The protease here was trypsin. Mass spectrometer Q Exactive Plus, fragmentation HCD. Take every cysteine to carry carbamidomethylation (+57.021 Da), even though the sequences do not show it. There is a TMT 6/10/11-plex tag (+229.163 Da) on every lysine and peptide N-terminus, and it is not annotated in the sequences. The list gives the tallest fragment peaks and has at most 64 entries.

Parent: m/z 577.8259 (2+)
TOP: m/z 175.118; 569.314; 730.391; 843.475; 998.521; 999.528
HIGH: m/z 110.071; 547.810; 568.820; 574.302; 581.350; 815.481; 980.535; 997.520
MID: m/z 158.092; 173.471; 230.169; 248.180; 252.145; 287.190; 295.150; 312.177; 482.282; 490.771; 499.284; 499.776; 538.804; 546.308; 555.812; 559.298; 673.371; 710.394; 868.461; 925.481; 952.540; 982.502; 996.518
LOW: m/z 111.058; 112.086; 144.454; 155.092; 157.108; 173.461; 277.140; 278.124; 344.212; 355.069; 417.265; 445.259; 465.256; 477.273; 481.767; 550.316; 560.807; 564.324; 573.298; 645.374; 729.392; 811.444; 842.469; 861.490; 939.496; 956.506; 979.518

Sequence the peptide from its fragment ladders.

A neutral mass of 1153.637 Da follows from the precursor at m/z 577.8259 with charge 2+.

The y ladder begins at 19.018 (water plus a proton) and is read from the C-terminus:
y1 175.118: +156.100 = R
y2 312.177: +137.059 = H
y4 482.282: +170.105 = possibly A + V, or G + L/I (order not shown)
y5 581.350: +99.068 = V
y6 710.394: +129.044 = E
y7 811.444: +101.050 = T
y8 868.461: +57.017 = G
From the end of the y ladder to the whole peptide (MH+): 286.18 = G with the terminal +229.16

We read the b series from the N-terminus, starting from a proton (1.007):
b1 287.190: +286.183 = G with the terminal +229.16
b2 344.212: +57.022 = G
b3 445.259: +101.047 = T
b4 574.302: +129.043 = E
b5 673.371: +99.069 = V
b6 730.391: +57.020 = G
b7 843.475: +113.084 = L/I
b8 980.535: +137.060 = H
From the final b ion to the whole peptide (MH+ minus water): 156.10 = R

Record: peptide GGTEVGIHR, matched; mass 1153.641 Da, calculated. Caveat: nothing in these steps tells L from I.

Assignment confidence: 0.99
Labelled peaks:
mz,ion
175.118,y(1)
312.177,y(2)
482.282,y(4)
581.350,y(5)
710.394,y(6)
811.444,y(7)
868.461,y(8)
287.190,b(1)
344.212,b(2)
445.259,b(3)
574.302,b(4)
673.371,b(5)
730.391,b(6)
843.475,b(7)
980.535,b(8)
490.771,b(8)^2+
157.108,y(1)-18
158.092,y(1)-17
295.150,y(2)-17
465.256,y(4)-17
564.324,y(5)-17
481.767,b(8)-18^2+
417.265,a(3)
546.308,a(4)
645.374,a(5)
815.481,a(7)
952.540,a(8)
568.820,parent-18^2+
569.314,parent-17^2+
110.071,Imm-H
112.086,Imm-R-17
230.169,intact tag